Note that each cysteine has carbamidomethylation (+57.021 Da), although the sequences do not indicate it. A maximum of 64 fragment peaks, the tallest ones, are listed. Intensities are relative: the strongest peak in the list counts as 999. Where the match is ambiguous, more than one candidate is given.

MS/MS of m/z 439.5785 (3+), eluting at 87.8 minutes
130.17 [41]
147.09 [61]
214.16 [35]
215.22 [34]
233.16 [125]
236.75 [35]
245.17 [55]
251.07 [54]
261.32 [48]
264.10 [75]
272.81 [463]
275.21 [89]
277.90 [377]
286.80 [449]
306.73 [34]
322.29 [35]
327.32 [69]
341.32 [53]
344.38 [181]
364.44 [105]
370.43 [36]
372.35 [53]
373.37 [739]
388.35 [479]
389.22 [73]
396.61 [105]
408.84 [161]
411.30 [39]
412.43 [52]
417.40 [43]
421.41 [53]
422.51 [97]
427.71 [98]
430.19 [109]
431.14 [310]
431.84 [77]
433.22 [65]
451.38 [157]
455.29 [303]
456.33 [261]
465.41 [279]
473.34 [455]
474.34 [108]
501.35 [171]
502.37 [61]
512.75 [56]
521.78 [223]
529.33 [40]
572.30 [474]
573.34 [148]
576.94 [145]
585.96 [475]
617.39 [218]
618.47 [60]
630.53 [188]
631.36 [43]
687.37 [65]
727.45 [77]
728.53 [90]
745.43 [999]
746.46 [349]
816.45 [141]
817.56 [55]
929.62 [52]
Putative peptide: KGWTVDELIQK
Certainty: near certain, 99%
Also possible: none close
Formula: C60H97N15O18; Calculated monoisotopic mass: 1315.7136 Da; Precursor mass error: +0.1 ppm; Backbone bonds with an ion: 7 of 10; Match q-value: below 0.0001; Measured neutral mass: 1315.714 Da; Order not fixed by the main ion series: K1-W3, T4-V5
What each peak is: 130.17 [y1-NH3], 147.09 [y1], 275.21 [y2], 277.90 [b5-H2O++], 286.80 [b5++], 344.38 [b6++], 364.44 [y6-H2O++], 372.35 [b3], 373.37 [y6++], 388.35 [y3], 389.22 [y3 13C], 408.84 [b7++], 455.29 [b4-H2O], 465.41 [b8++], 473.34 [b4 or y8++], 501.35 [y4], 502.37 [y4 13C], 521.78 [b9++], 572.30 [b5], 573.34 [b5 13C], 576.94 [b10-H2O++], 585.96 [b10++], 630.53 [y5], 631.36 [y5 13C], 687.37 [b6], 727.45 [y6-H2O], 745.43 [y6], 746.46 [y6 13C], 816.45 [b7], 817.56 [b7 13C], 929.62 [b8]

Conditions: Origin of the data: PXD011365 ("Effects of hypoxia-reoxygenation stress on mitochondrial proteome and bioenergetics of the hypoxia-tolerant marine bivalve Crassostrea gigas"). The sample under study is from Magallana gigas. Conditions of this sample: material: gill mitochondria; extract: phosphoprotein-enriched mitochondrial proteins. Protease for the digest: trypsin. Fragmentation used: CID. The fragment scans are low resolution (about ±0.5 m/z).